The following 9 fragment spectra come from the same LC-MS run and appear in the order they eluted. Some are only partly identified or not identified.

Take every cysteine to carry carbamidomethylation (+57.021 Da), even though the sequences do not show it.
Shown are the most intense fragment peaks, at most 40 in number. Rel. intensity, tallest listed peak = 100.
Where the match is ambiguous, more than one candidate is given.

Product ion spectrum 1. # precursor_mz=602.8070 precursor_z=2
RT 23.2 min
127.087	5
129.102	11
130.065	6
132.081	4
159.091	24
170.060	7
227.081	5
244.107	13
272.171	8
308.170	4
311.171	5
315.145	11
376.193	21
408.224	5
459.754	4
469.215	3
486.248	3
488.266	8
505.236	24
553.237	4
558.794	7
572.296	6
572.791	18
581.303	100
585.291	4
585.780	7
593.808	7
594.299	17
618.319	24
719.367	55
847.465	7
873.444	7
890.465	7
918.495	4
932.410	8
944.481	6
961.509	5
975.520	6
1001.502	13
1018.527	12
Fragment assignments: y4 at 376.193, y5 at 505.236, y6 at 618.319, y7 at 719.367, y8 at 890.465, y9 at 961.509, y10 at 1018.527, b2 at 244.107, b3 at 315.145, b4 at 486.248, y8-17 at 873.444, y9-17 at 944.481, y10-17 at 1001.502, b4-17 at 469.215, Imm-W at 159.091
Interpretation: WGAK[+43.0058]TIEGSGR [90%]

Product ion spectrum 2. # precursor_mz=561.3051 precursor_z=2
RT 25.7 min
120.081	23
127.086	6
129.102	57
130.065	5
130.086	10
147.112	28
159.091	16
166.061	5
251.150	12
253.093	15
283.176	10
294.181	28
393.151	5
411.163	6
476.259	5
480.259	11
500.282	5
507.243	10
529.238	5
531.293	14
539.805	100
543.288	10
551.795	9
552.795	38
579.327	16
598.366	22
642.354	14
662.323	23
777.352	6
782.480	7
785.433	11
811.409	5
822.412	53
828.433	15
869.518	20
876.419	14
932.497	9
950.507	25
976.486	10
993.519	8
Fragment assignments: y1 at 147.112, y2 at 294.181, y3 at 480.259, y4 at 579.327, y7 at 822.412, y8 at 950.507, b5 at 543.288, b6 at 642.354, b7 at 828.433, y1-18 at 129.102, y1-17 at 130.086, y8-18 at 932.497, b2-17 at 283.176, b7-17 at 811.409, precursor-17^2 at 552.795, Imm-F at 120.081, Imm-W at 159.091
Interpretation: K[+43.0058]KGADVWFK [55%]; KK[+43.0058]GADVWFK [25%]; [+43.0058]-KKGADVWFK [10%]

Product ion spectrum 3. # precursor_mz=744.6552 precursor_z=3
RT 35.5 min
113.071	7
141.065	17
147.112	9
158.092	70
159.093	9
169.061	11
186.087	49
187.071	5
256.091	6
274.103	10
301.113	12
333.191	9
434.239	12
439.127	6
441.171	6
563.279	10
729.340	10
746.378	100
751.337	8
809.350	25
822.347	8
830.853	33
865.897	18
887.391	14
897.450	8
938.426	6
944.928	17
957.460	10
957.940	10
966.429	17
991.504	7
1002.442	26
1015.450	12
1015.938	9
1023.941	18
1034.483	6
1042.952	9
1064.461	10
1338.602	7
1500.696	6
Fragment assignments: y1 at 147.112, y2 at 333.191, y3 at 434.239, y4 at 563.279, y6 at 897.450, y12^2 at 830.853, y13^2 at 887.391, y15^2 at 966.429, y16^2 at 1023.941, b2 at 186.087, b3 at 301.113, y12-17^2 at 822.347, b2-17 at 169.061, b5-18 at 441.171, a2 at 158.092, int AD at 187.071, int DGT-18 at 256.091, int DGT at 274.103, int CYD at 439.127, Imm-W at 159.093
Interpretation: NADGTICYDSTHYK[+43.0058]ETWK [75%]

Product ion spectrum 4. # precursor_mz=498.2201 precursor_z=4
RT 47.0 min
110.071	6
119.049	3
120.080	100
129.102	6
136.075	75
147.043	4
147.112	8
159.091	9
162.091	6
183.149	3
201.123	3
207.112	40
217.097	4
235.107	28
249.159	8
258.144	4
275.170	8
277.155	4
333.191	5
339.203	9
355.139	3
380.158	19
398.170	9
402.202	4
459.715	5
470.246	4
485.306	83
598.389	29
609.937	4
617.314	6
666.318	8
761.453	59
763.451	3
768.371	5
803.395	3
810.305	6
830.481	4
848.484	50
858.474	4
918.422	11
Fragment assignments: y1 at 147.112, y2 at 333.191, y3 at 470.246, y4 at 617.314, y5 at 803.395, y5^2 at 402.202, y6 at 918.422, y6^2 at 459.715, y1-18 at 129.102, Imm-H at 110.071, Imm-F at 120.080, Imm-Y at 136.075, Imm-W at 159.091
Interpretation: YGDNNHSQGVN[+0.9840]WFHWK [90%]

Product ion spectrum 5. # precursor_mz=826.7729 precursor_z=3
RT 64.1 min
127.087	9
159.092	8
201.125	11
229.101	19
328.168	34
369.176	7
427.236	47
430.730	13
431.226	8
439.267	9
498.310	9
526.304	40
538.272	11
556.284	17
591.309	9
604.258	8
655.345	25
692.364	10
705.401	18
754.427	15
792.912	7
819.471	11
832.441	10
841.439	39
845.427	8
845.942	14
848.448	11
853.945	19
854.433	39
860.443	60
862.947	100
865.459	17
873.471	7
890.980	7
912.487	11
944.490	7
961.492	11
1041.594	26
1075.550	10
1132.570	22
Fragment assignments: y6 at 591.309, y7 at 692.364, y9 at 860.443, y9^2 at 430.730, y10 at 961.492, y11 at 1075.550, y11^2 at 538.272, y12 at 1132.570, y18^2 at 862.947, y19^2 at 912.487, b5 at 556.284, b6 at 655.345, b7 at 754.427, b19^2 at 944.490, y18-18^2 at 853.945, y18-17^2 at 854.433, a2 at 201.125, int PM at 229.101, int VPM at 328.168, int VPMV at 427.236, int PMVVV at 526.304
Interpretation: EVPMVVVPPVGAK[+43.0058]GNTPATGTTQGK [30%]

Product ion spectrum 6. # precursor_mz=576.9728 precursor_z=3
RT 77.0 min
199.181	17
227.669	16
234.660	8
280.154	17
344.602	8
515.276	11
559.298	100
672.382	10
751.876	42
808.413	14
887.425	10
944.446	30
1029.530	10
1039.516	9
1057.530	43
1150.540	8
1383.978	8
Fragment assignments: y4 at 559.298, y4^2 at 280.154, y5 at 672.382, y14^2 at 751.876, y15^2 at 808.413, b9 at 887.425, b10 at 944.446, b11 at 1057.530, b11-18 at 1039.516, a2 at 199.181, a11 at 1029.530
Interpretation: LLGPNASPDGLIPWTR and a sodium ion in place of a proton (+21.982 Da), position not fixed by the fragments [40%]

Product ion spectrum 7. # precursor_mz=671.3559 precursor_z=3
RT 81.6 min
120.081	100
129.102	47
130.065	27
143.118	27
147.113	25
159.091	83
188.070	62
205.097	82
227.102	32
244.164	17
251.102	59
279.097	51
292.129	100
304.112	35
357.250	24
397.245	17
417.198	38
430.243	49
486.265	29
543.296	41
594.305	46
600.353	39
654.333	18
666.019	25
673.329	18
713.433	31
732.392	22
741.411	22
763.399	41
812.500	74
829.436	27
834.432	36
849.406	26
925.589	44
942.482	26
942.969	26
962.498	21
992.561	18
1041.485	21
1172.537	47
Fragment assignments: y1 at 147.113, y3 at 357.250, y7 at 763.399, y8 at 834.432, y16^2 at 942.482, b4 at 486.265, b6 at 732.392, b8 at 992.561, y1-18 at 129.102, int FIFW at 594.305, Imm-F at 120.081, Imm-W at 159.091
Interpretation: KEDLVFIFWAPESAPLK with a sodium ion in place of a proton (+21.982 Da); the site is not settled [90%]

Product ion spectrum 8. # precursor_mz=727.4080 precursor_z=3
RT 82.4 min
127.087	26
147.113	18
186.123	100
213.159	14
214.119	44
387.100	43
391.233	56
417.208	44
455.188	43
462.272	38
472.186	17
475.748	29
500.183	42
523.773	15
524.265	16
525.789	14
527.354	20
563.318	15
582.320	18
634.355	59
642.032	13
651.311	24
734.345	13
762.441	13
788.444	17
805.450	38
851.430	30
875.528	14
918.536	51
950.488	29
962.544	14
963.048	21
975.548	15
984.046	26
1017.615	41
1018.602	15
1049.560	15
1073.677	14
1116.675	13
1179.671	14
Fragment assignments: y1 at 147.113, y3 at 391.233, y4 at 462.272, y5 at 563.318, y6 at 634.355, y7 at 805.450, y8 at 918.536, y9 at 1017.615, y10 at 1116.675, y18^2 at 984.046, b2 at 214.119, y7-17 at 788.444, y18-17^2 at 975.548, a2 at 186.123, int VL at 213.159, int PQND at 455.188, int PQNDPV at 651.311
Interpretation: NVPQNDPVTVVVLK[+43.0058]ATAPFK [90%]

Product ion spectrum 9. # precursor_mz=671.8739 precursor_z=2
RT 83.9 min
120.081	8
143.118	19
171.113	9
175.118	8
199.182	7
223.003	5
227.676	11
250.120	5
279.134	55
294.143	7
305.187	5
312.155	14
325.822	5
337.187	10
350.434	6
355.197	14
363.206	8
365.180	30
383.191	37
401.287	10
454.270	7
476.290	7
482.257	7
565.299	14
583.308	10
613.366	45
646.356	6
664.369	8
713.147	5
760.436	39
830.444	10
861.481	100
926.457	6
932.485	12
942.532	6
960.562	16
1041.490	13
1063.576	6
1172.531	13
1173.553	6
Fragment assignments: y1 at 175.118, y3 at 401.287, y5 at 613.366, y6 at 760.436, y7 at 861.481, b3 at 312.155, b4 at 383.191, b5 at 482.257, b6 at 583.308, y8-18 at 942.532, b3-18 at 294.143, b4-18 at 365.180, b6-18 at 565.299, a4 at 355.197, int AV-28 at 143.118, int AV at 171.113, Imm-F at 120.081
Interpretation: [-18.0106]-ELSAVTFPDIIR [75%]

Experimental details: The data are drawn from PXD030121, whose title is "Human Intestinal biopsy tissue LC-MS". Taxon: Homo sapiens. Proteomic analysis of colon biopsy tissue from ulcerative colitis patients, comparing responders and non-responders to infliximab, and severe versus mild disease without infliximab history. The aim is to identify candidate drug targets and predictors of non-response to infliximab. Biopsy ground in liquid nitrogen, TCA/acetone precipitation, urea solubilisation, reduction/alkylation, trypsin digestion; EASY-nLC 1200 nanoflow LC, Orbitrap Exploris 480, label-free. Sample details: material: colon biopsy tissue; clinical group: severe ulcerative colitis; treatment: none (no infliximab history). Proteolytic enzyme: trypsin. The instrument in this experiment was Orbitrap Exploris 480; ions were fragmented by HCD.